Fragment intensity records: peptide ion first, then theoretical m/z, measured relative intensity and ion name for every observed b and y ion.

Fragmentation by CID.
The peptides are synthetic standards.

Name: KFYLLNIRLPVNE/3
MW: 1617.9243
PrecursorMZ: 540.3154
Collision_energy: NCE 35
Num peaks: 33
220.121 1 b3^2
262.103 17 y2
276.171 1 b2
333.205 3 b5^2
361.172 1 y3
364.208 1 y6^2
390.226 3 b6^2
420.751 2 y7^2
439.234 1 b3
446.768 4 b7^2
458.225 10 y4
477.772 3 y8^2
524.819 19 b8^2
534.314 1 y9^2
552.318 5 b4
571.309 6 y5
581.361 30 b9^2
590.856 1 y10^2
629.887 10 b10^2
665.402 7 b5
672.388 1 y11^2
679.421 100 b11^2
727.410 5 y6
736.443 77 b12^2
745.922 3 y12^2
779.445 7 b6
840.494 1 y7
892.529 1 b7
954.537 1 y8
1048.630 1 b8
1067.621 1 y9
1161.714 1 b9
1343.768 1 y11

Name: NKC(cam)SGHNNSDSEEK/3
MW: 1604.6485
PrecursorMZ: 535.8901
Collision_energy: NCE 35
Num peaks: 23
243.145 6 b2
276.155 28 y2
342.648 7 b6^2
399.669 3 b7^2
403.176 4 b3
404.670 2 y7^2
405.198 2 y3
456.691 29 b8^2
461.691 2 y8^2
490.208 1 b4
492.230 44 y4
500.207 4 b9^2
530.221 94 y9^2
558.731 6 y10^2
602.247 18 y11^2
682.263 100 y12^2
684.288 9 b6
694.289 12 y6
730.279 34 b13^2
746.310 8 y13^2
808.332 8 y7
922.375 15 y8
1114.433 2 b10

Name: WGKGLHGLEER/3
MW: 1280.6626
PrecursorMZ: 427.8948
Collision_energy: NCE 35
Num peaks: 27
175.119 11 y1
215.116 3 b4^2
217.106 1 y3^2
244.108 4 b2
273.648 3 y4^2
302.158 2 y5^2
304.162 28 y2
368.698 7 b7^2
370.688 18 y6^2
372.203 5 b3
425.240 1 b8^2
433.204 11 y3
455.741 53 y8^2
489.761 30 b9^2
519.788 29 y9^2
542.309 5 b5
546.288 13 y4
548.299 100 y10^2
554.283 36 b10^2
603.310 54 y5
679.367 3 b6
736.389 1 b7
740.369 4 y6
849.473 1 b8
853.453 1 y7
910.474 2 y8
1038.569 1 y9

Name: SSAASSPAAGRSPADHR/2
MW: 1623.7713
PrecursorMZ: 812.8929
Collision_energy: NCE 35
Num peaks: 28
246.108 1 b3
312.178 39 y2
317.146 1 b4
427.205 1 y3
448.228 1 y8^2
483.747 1 y9^2
498.242 1 y4
588.262 1 b7
595.295 2 y5
611.308 1 y12^2
654.824 1 y13^2
657.308 1 b15^2
659.299 1 b8
682.327 1 y6
690.342 1 y14^2
725.837 1 b16^2
725.861 1 y15^2
730.337 1 b9
787.358 1 b10
895.449 1 y8
943.459 1 b11
966.486 1 y9
1030.491 3 b12
1134.576 1 y11
1198.581 1 b14
1313.608 100 b15
1450.667 6 b16
1450.715 6 y15

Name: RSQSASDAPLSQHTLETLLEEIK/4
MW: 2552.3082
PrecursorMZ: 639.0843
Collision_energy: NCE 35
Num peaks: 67
195.123 1 y3^2
230.119 1 b4^2
244.140 1 b2
260.197 2 y2
265.638 1 b5^2
309.154 3 b6^2
316.187 2 y5^2
366.667 4 b7^2
372.199 2 b3
389.239 5 y3
402.186 25 b8^2
423.253 4 y7^2
442.582 2 y11^3
450.712 5 b9^2
459.231 4 b4
485.268 2 y12^3
487.774 1 y8^2
489.571 2 b14^3
507.254 6 b10^2
514.279 2 y13^3
518.282 20 y4
527.266 4 b15^3
530.268 12 b5
544.316 4 y9^2
551.973 3 y14^3
570.280 11 b16^3
584.324 50 y15^3
594.840 8 y10^2
603.962 26 b17^3
608.003 8 y16^3
614.799 6 b12^2
617.300 14 b6
631.366 46 y5
646.346 1 y17^3
663.369 3 y11^2
683.329 9 b13^2
699.035 2 y19^3
722.366 3 b20^3
727.398 6 y12^2
728.046 6 y20^3
732.327 15 b7
744.450 6 y6
765.380 11 b21^3
770.732 10 y21^3
770.914 10 y13^2
790.395 11 b15^2
803.364 48 b8
827.457 11 y14^2
845.498 16 y7
854.916 7 b16^2
875.983 100 y15^2
905.440 21 b17^2
911.501 7 y16^2
961.982 7 b18^2
969.015 8 y17^2
974.540 4 y8
1012.531 12 y18^2
1013.501 5 b10
1018.524 2 b19^2
1048.050 1 y19^2
1087.625 1 y9
1091.566 1 y20^2
1100.533 1 b11
1199.111 1 y22^2
1228.592 1 b12
1325.731 1 y11
1540.822 1 y13

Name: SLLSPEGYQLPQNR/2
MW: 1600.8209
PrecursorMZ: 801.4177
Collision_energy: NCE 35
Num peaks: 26
289.162 1 y2
314.207 4 b3
401.239 14 b4
417.220 3 y3
488.254 1 y8^2
498.292 1 b5
514.273 100 y4
601.302 50 y10^2
627.335 32 b6
627.357 32 y5
644.818 57 y11^2
684.356 4 b7
701.360 31 y12^2
755.416 22 y6
847.420 8 b8
918.479 6 y7
975.478 29 b9
975.501 29 y8
1088.562 63 b10
1104.543 6 y9
1185.615 3 b11
1201.596 69 y10
1288.628 15 y11
1313.674 3 b12
1401.712 2 y12
1427.717 2 b13

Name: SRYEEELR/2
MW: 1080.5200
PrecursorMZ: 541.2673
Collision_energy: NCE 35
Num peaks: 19
175.119 9 y1
244.140 5 b2
273.648 1 y4^2
288.203 85 y2
333.148 1 b5^2
338.169 1 y5^2
397.669 1 b6^2
407.204 2 b3
417.246 13 y3
419.701 1 y6^2
454.211 1 b7^2
497.751 2 y7^2
536.246 6 b4
546.288 4 y4
665.289 20 b5
675.331 7 y5
794.332 100 b6
838.394 22 y6
907.416 15 b7

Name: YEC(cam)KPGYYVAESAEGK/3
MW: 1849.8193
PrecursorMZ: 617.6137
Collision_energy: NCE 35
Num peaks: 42
204.134 4 y2
246.127 1 y5^2
291.123 1 b4^2
293.113 13 b2
333.177 2 y3
346.167 2 y7^2
368.160 1 b6^2
395.701 4 y8^2
404.214 5 y4
449.692 2 b7^2
453.144 8 b3
477.232 3 y9^2
491.246 16 y5
531.224 15 b8^2
558.764 1 y10^2
580.758 20 b9^2
581.239 22 b4
587.275 1 y11^2
620.289 1 y6
635.801 4 y12^2
678.292 1 b5
680.798 4 b11^2
691.326 64 y7
699.849 11 y13^2
724.314 3 b12^2
735.313 1 b6
759.832 1 b13^2
779.864 100 y14^2
790.394 20 y8
824.353 4 b14^2
844.385 12 y15^2
852.864 1 b15^2
898.376 7 b7
953.457 4 y9
1061.440 9 b8
1116.521 1 y10
1160.508 3 b9
1173.542 1 y11
1231.545 1 b10
1270.595 4 y12
1360.588 1 b11
1447.620 1 b12